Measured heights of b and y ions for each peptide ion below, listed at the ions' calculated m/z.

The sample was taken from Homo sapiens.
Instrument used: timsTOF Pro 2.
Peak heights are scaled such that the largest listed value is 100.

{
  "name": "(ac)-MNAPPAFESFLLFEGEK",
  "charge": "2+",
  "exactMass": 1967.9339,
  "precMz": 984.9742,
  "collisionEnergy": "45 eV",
  "MZ": [288.101,333.177,359.138,456.191,462.219,609.288,624.281,722.372,771.349,835.456,900.392,982.524,1069.556,1134.492,1198.599,1345.667,1513.757,1610.810],
  "rel_int": [51.4,100.0,51.4,29.3,69.3,70.0,41.4,37.9,59.3,37.9,46.4,32.9,18.6,45.0,56.4,46.4,25.0,28.6],
  "ann": ["b(2)","y(3)","b(3)","b(4)","y(4)","y(5)","b(6)","y(6)","b(7)","y(7)","b(8)","y(8)","y(9)","b(10)","y(10)","y(11)","y(13)","y(14)"]
}

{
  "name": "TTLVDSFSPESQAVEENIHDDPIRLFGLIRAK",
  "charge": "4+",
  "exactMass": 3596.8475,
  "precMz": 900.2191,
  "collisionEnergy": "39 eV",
  "MZ": [316.187,415.255,530.282,617.314,642.419,657.441,699.933,757.446,764.383,825.976,851.415,939.539,1068.582,1153.634,1261.180,1283.831,1325.701,1374.227,1417.743,1591.749],
  "rel_int": [49.2,65.0,68.8,59.6,72.7,50.8,54.1,65.6,100.0,66.7,34.4,44.8,42.6,47.0,18.6,26.8,49.7,62.3,43.2,38.3],
  "ann": ["b(3)","b(4)","b(5)","b(6)","y(11)++","y(6)","y(12)++","y(13)++","b(7)","y(14)++","b(8)","y(16)++","y(18)++","y(20)++","y(22)++","y(11)","y(23)++","y(24)++","y(25)++","b(15)"]
}

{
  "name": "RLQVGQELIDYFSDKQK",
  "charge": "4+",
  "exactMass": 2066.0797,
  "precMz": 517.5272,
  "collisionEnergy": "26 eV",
  "MZ": [398.251,406.225,458.232,497.319,515.746,518.293,554.341,572.288,605.325,628.830,682.399,693.351,752.394,757.380,785.891,811.442,899.455,1030.484],
  "rel_int": [42.5,89.6,68.6,49.0,70.6,32.7,33.3,69.9,6.5,77.8,54.9,100.0,50.3,77.1,58.8,46.4,54.2,40.5],
  "ann": ["b(3)","b(7)++","y(7)++","b(4)","y(8)++","y(4)","b(5)","y(9)++","y(5)","y(10)++","b(6)","y(11)++","y(6)","y(12)++","y(13)++","b(7)","y(15)++","y(8)"]
}

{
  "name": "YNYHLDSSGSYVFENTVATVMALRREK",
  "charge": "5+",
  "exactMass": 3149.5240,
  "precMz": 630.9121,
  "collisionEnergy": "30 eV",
  "MZ": [278.114,452.263,501.797,519.220,552.321,587.840,588.358,637.374,644.267,687.898,691.320,693.802,744.919,767.336,806.347,809.441,882.975,893.379,980.411,1037.432,1124.464,1174.672,1287.528,1386.596],
  "rel_int": [32.8,75.5,44.8,26.1,40.7,92.5,100.0,88.8,44.0,88.8,25.3,64.3,40.3,42.3,28.2,34.0,19.9,36.5,22.8,24.5,21.6,29.1,23.7,4.2],
  "ann": ["b(2)","y(7)++","y(8)++","b(9)++","y(9)++","y(10)++","y(4)","y(11)++","b(11)++","y(12)++","b(5)","b(12)++","y(13)++","b(13)++","b(6)","y(14)++","y(15)++","b(7)","b(8)","b(9)","b(10)","y(10)","b(11)","b(12)"]
}

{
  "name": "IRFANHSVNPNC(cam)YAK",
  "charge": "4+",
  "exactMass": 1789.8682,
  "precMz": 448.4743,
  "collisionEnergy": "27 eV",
  "MZ": [270.192,370.204,381.213,413.720,463.254,488.298,520.275,541.244,602.341,655.287,739.400,826.432],
  "rel_int": [23.9,71.6,52.2,47.8,100.0,36.8,62.6,63.2,54.2,51.0,32.3,42.6],
  "ann": ["b(2)","b(6)++","y(3)","b(7)++","b(8)++","b(4)","b(9)++","y(4)","b(5)","y(5)","b(6)","b(7)"]
}

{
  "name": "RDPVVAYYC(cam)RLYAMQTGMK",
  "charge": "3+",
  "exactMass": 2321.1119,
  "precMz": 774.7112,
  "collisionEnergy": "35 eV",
  "MZ": [272.135,468.257,564.281,638.362,697.356,761.354,766.359,801.425,842.886,943.956,977.473,994.479,1022.990,1025.999,1042.506,1088.510,1280.620],
  "rel_int": [83.1,49.3,100.0,41.6,64.8,66.2,14.8,25.3,26.0,58.4,35.2,7.7,69.0,63.4,62.0,76.1,38.0],
  "ann": ["b(2)","b(4)","y(5)","b(6)","b(11)++","y(12)++","y(7)","b(7)","y(13)++","b(15)++","y(16)++","b(16)++","b(17)++","y(17)++","y(9)","b(18)++","b(10)"]
}

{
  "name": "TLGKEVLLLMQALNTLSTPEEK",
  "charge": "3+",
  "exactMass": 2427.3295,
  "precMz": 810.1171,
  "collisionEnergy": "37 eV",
  "MZ": [400.255,405.198,427.771,484.313,502.251,529.298,549.833,603.298,613.862,628.366,649.381,665.846,690.330,705.923,731.366,741.451,803.415,813.468,844.450,854.535,870.010,904.462,913.526,967.619,1012.577,1018.505,1079.095,1098.659,1131.589,1202.626,1297.755,1330.685,1410.839,1461.725],
  "rel_int": [21.3,7.6,28.9,37.2,100.0,21.1,23.0,20.6,34.6,18.5,56.9,18.0,23.9,21.3,18.7,21.1,36.5,49.3,29.6,54.1,33.6,36.3,14.2,27.5,26.1,26.3,24.9,31.8,27.2,23.5,6.9,22.0,9.7,11.6],
  "ann": ["b(4)","y(3)","b(8)++","b(9)++","y(4)","b(5)","b(10)++","y(5)","b(11)++","b(6)","b(12)++","y(12)++","y(6)","b(13)++","y(13)++","b(7)","y(7)","b(15)++","y(15)++","b(8)","b(16)++","y(8)","b(17)++","b(9)","b(19)++","y(9)","y(19)++","b(10)","y(10)","y(11)","b(12)","y(12)","b(13)","y(13)"]
}

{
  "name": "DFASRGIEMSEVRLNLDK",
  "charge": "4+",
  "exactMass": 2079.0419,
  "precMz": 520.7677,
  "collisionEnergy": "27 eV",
  "MZ": [262.140,263.103,317.651,334.140,375.224,379.730,429.264,489.267,493.785,504.234,537.301,577.273,602.351,602.821,634.294,667.343,747.378,752.395,796.398,857.520,876.421,986.563,1007.461,1073.595,1204.635],
  "rel_int": [49.2,44.0,51.9,65.4,31.4,74.9,100.0,52.9,29.3,69.6,43.5,18.8,85.8,55.5,52.9,60.2,34.0,70.2,42.4,47.6,23.6,14.7,58.1,18.3,36.6],
  "ann": ["y(2)","b(2)","b(6)++","b(3)","y(3)","y(6)++","y(7)++","y(4)","y(8)++","b(9)++","y(9)++","b(5)","y(5)","y(10)++","b(6)","y(11)++","b(7)","y(13)++","b(14)++","y(7)","b(8)","y(8)","b(9)","y(9)","y(10)"]
}

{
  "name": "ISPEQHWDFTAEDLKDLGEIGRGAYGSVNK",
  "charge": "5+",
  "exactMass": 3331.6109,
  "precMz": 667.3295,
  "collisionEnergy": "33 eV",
  "MZ": [261.156,360.224,447.256,504.278,561.307,621.283,667.341,710.881,738.378,768.394,778.836,795.400,832.442,888.984,946.497,1008.522,1011.019,1013.481,1535.781],
  "rel_int": [45.1,50.8,33.2,66.8,51.8,58.5,5.7,58.0,100.0,58.0,54.4,32.6,89.6,66.8,79.8,42.5,48.7,71.5,29.5],
  "ann": ["y(2)","y(3)","y(4)","y(5)","y(11)++","b(10)++","y(6)","y(14)++","y(7)","y(15)++","b(13)++","y(8)","y(16)++","y(17)++","y(18)++","y(10)","y(19)++","b(17)++","y(15)"]
}